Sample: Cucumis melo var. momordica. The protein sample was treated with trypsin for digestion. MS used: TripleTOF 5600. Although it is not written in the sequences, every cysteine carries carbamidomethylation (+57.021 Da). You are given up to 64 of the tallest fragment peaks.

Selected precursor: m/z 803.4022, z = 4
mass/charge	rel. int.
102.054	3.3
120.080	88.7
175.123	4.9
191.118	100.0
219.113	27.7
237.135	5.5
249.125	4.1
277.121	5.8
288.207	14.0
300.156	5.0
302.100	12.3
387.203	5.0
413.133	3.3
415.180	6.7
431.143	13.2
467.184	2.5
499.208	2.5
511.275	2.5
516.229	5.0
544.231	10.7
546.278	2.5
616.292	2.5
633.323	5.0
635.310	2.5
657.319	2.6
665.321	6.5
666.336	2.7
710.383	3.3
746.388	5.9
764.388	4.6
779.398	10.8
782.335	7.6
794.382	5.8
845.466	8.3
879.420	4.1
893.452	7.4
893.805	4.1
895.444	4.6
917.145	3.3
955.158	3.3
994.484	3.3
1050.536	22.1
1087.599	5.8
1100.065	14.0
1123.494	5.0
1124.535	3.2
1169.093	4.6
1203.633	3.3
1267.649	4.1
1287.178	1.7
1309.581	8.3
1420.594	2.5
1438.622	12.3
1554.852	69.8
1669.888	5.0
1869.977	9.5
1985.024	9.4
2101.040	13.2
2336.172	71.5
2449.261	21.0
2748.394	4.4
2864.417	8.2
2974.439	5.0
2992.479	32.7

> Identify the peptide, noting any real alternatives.
AFEDADIIHVDDTVDPVRDLEVISEELR (99%)

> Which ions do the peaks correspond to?
ion	m/z
y2	288.207
y5	633.323
y7	845.466
y9	1087.599
y13	1554.852
y14	1669.888
y16	1869.977
y17	1985.024
y18^2	1050.536
y19^2	1100.065
y20	2336.172
y20^3	779.398
y21	2449.261
y24	2748.394
y25^3	955.158
y26	2992.479
b2	219.113
y5-17	616.292
y26-18	2974.439
a2	191.118
int(HV)	237.135
int(FE-28)	249.125
int(FE)	277.121
int(ADI)	300.156
int(DAD)	302.100
int(DADI)	415.180
int(EDAD)	431.143
int(PVRDLE)	710.383
imm. E	102.054
imm. F	120.080

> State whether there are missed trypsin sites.
1; cleavage was missed after R18.

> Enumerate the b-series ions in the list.
b2.

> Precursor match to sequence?
Theoretical m/z = 803.4005, thus error = +2.1 ppm.